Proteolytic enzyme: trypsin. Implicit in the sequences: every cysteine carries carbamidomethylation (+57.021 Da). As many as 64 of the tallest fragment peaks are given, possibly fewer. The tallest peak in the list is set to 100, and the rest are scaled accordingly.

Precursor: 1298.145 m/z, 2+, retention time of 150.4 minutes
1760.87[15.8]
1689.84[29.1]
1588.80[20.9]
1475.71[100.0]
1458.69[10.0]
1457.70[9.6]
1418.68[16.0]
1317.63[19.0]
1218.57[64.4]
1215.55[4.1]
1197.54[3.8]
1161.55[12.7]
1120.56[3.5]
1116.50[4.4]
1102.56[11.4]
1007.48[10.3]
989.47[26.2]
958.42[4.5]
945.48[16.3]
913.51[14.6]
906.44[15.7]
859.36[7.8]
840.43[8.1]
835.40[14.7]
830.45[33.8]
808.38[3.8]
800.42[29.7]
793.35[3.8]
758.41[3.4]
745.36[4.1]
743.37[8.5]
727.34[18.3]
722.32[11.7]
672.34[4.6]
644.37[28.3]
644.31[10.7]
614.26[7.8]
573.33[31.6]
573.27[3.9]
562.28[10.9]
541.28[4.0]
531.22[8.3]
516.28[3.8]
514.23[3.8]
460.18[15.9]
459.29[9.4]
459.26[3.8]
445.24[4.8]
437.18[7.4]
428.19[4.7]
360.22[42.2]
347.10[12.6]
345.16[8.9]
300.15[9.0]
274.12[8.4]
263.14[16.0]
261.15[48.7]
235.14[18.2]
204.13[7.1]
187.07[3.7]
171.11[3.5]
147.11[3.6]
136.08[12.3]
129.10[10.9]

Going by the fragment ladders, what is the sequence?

In neutral form, the 2+ precursor at m/z 1298.145 has a mass of 2594.275 Da.

y series, reading in from the C-terminus, initial value water plus a proton (19.018):
y1 147.11: +128.09 = K
y2 204.13: +57.02 = G
y3 261.15: +57.02 = G
y4 360.22: +99.07 = V
y5 459.29: +99.07 = V
y6 573.33: +114.04 = N
y7 644.37: +71.04 = A
y8 830.45: +186.08 = W
y9 945.48: +115.03 = D
y11 1161.55: +216.07 = a mass that would fit D + T, or E + S
y12 1218.57: +57.02 = G
y13 1317.63: +99.06 = V
y14 1418.68: +101.05 = T
y15 1475.71: +57.03 = G
y16 1588.80: +113.09 = L/I
y17 1689.84: +101.04 = T
y18 1760.87: +71.03 = A
Whole peptide (MH+) minus the last y ion: 834.41 = residues left unassigned

b-ion series, N-terminus onward, starting at 1.007 (a proton):
b2 263.14: +262.13 = a mass that would fit V + Y
b(n) 562.28: +299.14 = residues left unassigned
b(n) 722.32: +160.04 = C(+57.02)
b(n) 835.40: +113.08 = L/I
b(n) 906.44: +71.04 = A
b(n) 1007.48: +101.04 = T
b(n) 1120.56: +113.08 = L/I

What the steps support is <262.13><299.14>CLATLGTVG<216.07>DWANVVGGK; they leave the rest open. Mass does not tell L from I, so L stands for either.

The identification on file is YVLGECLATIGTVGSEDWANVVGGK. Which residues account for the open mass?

YV weighs 262.132, for the gap of 262.13.
LGE weighs 299.148, for the gap of 299.14.
SE weighs 216.075, for the gap of 216.07.
Total: 2594.269 Da calculated, 2594.275 Da from the precursor.

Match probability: 99%
What each peak is: 147.11 -> y1, 204.13 -> y2, 261.15 -> y3, 360.22 -> y4, 459.29 -> y5, 573.33 -> y6, 644.37 -> y7, 830.45 -> y8, 945.48 -> y9, 1161.55 -> y11, 1218.57 -> y12, 1317.63 -> y13, 1418.68 -> y14, 1475.71 -> y15, 1588.80 -> y16, 1689.84 -> y17, 1760.87 -> y18, 263.14 -> b2, 562.28 -> b5, 722.32 -> b6, 835.40 -> b7, 906.44 -> b8, 1007.48 -> b9, 1120.56 -> b10, 129.10 -> y1-H2O, 1457.70 -> y15-H2O, 1458.69 -> y15-NH3, 989.47 -> b9-H2O, 1102.56 -> b10-H2O, 235.14 -> a2, 171.11 -> int(LG), 187.07 -> int(GE), 274.12 -> int(CL), 300.15 -> int(LGE), 345.16 -> int(CLA), 347.10 -> int(GEC), 460.18 -> int(LGEC), 136.08 -> immonium Y